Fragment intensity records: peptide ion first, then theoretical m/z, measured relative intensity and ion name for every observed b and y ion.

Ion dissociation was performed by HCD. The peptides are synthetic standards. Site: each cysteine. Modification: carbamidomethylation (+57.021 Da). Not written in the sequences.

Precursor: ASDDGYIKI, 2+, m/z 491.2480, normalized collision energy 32
[
(132.10,22) = y(1)
(159.08,50) = b(2)
(260.20,100) = y(2)
(274.10,7) = b(3)
(373.28,22) = y(3)
(389.13,7) = b(4)
(446.15,4) = b(5)
(536.34,5) = y(4)
(593.37,33) = y(5)
(609.22,9) = b(6)
(708.39,33) = y(6)
(823.42,62) = y(7)
(910.45,47) = y(8)
]

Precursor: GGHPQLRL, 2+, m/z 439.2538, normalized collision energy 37
[
(115.05,1) = b(2)
(132.10,1) = y(1)
(239.11,1) = b(5)++
(252.11,34) = b(3)
(288.20,7) = y(2)
(313.70,6) = y(5)++
(349.16,1) = b(4)
(382.23,2) = y(6)++
(401.29,7) = y(3)
(410.74,1) = y(7)++
(477.22,1) = b(5)
(529.35,11) = y(4)
(590.30,1) = b(6)
(626.40,100) = y(5)
(763.46,1) = y(6)
]

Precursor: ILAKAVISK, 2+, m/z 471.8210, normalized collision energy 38
[
(147.11,37) = y(1)
(227.18,57) = b(2)
(234.14,79) = y(2)
(298.21,7) = b(3)
(323.22,14) = y(6)++
(347.23,51) = y(3)
(358.74,17) = y(7)++
(415.28,30) = y(8)++
(426.31,8) = b(4)
(446.30,31) = y(4)
(497.34,22) = b(5)
(517.33,64) = y(5)
(596.41,34) = b(6)
(645.43,41) = y(6)
(709.50,3) = b(7)
(716.47,100) = y(7)
(829.55,27) = y(8)
]

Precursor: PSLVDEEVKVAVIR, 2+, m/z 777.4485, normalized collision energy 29
[
(175.12,37) = y(1)
(185.09,47) = b(2)
(288.20,17) = y(2)
(298.18,100) = b(3)
(387.27,13) = y(3)
(397.24,44) = b(4)
(458.31,39) = y(4)
(512.27,40) = b(5)
(521.82,8) = y(9)++
(557.38,40) = y(5)
(579.33,13) = y(10)++
(628.86,30) = y(11)++
(641.31,12) = b(6)
(685.41,27) = y(12)++
(685.47,26) = y(6)
(728.92,48) = y(13)++
(770.36,19) = b(7)
(784.54,44) = y(7)
(869.43,16) = b(8)
(913.58,33) = y(8)
(997.52,7) = b(9)
(1042.63,42) = y(9)
(1096.59,5) = b(10)
(1157.65,85) = y(10)
(1256.72,34) = y(11)
(1369.80,7) = y(12)
(1456.84,6) = y(13)
]

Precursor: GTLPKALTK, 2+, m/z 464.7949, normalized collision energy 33
[
(147.11,13) = y(1)
(159.08,10) = b(2)
(248.16,10) = y(2)
(272.16,1) = b(3)
(329.22,28) = y(6)++
(341.22,9) = b(7)++
(361.24,8) = y(3)
(385.76,9) = y(7)++
(432.28,17) = y(4)
(436.28,1) = y(8)++
(560.38,10) = y(5)
(568.35,4) = b(6)
(657.43,100) = y(6)
(681.43,4) = b(7)
(770.51,9) = y(7)
(782.48,2) = b(8)
]

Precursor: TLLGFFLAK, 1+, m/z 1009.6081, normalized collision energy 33
[
(147.11,23) = y(1)
(215.14,52) = b(2)
(218.15,36) = y(2)
(331.23,72) = y(3)
(385.24,37) = b(4)
(478.30,100) = y(4)
(532.31,51) = b(5)
(679.38,26) = b(6)
(682.39,59) = y(6)
(795.48,56) = y(7)
]

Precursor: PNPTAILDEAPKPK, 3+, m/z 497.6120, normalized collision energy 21
[
(147.11,1) = y(1)
(212.10,37) = b(2)
(235.16,3) = y(4)++
(244.17,5) = y(2)
(270.68,4) = y(5)++
(309.16,1) = b(3)
(335.20,3) = y(6)++
(372.26,1) = y(3)
(392.71,7) = y(7)++
(410.20,1) = b(4)
(449.26,11) = y(8)++
(469.31,25) = y(4)
(481.24,11) = b(5)
(505.80,3) = y(9)++
(540.35,9) = y(5)
(541.32,2) = y(10)++
(591.84,3) = y(11)++
(594.32,30) = b(6)
(640.37,100) = y(12)++
(669.39,7) = y(6)
(672.86,1) = b(13)++
(697.39,9) = y(13)++
(707.41,5) = b(7)
(784.42,14) = y(7)
(822.44,4) = b(8)
(897.50,4) = y(8)
(951.48,3) = b(9)
(1010.59,1) = y(9)
(1022.52,1) = b(10)
]